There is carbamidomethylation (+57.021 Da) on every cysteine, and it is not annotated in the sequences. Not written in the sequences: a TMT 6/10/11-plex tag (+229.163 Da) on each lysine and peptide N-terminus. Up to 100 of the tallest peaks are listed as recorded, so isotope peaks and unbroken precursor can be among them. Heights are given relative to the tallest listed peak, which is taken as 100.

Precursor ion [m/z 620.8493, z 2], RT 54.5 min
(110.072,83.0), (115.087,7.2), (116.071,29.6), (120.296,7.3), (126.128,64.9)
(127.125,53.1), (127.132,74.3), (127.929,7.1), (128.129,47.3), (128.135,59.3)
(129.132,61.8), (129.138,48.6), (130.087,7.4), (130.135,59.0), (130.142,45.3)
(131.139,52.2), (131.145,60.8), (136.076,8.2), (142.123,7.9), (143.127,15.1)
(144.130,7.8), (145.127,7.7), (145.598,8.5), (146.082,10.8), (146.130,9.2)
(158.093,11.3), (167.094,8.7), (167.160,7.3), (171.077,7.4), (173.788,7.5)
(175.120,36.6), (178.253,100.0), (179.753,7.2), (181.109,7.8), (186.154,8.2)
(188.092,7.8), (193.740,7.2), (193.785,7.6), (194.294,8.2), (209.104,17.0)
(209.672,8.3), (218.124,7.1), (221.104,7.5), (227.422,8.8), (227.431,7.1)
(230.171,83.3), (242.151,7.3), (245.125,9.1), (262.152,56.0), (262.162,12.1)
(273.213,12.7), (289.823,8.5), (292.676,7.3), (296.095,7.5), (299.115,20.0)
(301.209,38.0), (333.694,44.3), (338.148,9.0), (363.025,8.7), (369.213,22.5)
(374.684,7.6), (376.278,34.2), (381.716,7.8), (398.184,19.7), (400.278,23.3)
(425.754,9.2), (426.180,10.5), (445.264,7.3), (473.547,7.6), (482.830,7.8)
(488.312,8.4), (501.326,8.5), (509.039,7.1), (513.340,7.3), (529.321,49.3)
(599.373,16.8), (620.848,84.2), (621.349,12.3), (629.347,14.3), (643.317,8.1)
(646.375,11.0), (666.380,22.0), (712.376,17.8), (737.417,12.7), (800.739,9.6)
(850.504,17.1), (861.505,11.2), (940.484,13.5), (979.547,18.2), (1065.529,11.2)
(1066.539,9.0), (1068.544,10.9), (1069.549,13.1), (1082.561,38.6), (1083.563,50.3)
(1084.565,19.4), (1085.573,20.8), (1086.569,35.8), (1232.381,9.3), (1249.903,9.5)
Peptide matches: {"AVEHALESR": 0.99}
Elemental formula: C50[13C]4H90N15[15N]O17; Theoretical neutral mass: 1239.6774 Da; Explained intensity: 60%; Cleavages seen: 8 of 8; Species: Desulfitobacterium hafniense; Neutral mass: 1239.684 Da; Residues whose order the peaks leave open: none
Marked peaks:
  175.12 y_1
  262.15 y_2
  712.38 y_6
  940.48 y_8
  301.21 b_1
  400.28 b_2
  529.32 b_3
  666.38 b_4
  333.69 b_4^2
  737.42 b_5
  369.21 b_5^2
  850.50 b_6
  425.75 b_6^2
  979.55 b_7
  158.09 y_1-17
  245.13 y_2-17
  273.21 a_1
  501.33 a_3
  620.85 prec^2
  338.15 internal-EHA
  110.07 imm H
  230.17 tag ion
  126.13 reporter ion
  127.13 reporter ion
  127.13 reporter ion
  128.13 reporter ion
  128.14 reporter ion
  129.13 reporter ion
  129.14 reporter ion
  130.14 reporter ion
  130.14 reporter ion
  131.14 reporter ion
  131.15 reporter ion
  621.35 prec^2 13C

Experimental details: The sample is from Desulfitobacterium hafniense DCB-2. Conditions of this sample: strain: DCB-2; material: cells; extract: OFF-Gel peptide fraction; fraction: 05. Proteolysis was carried out with trypsin. Run on Orbitrap Fusion Lumos, fragmented with HCD.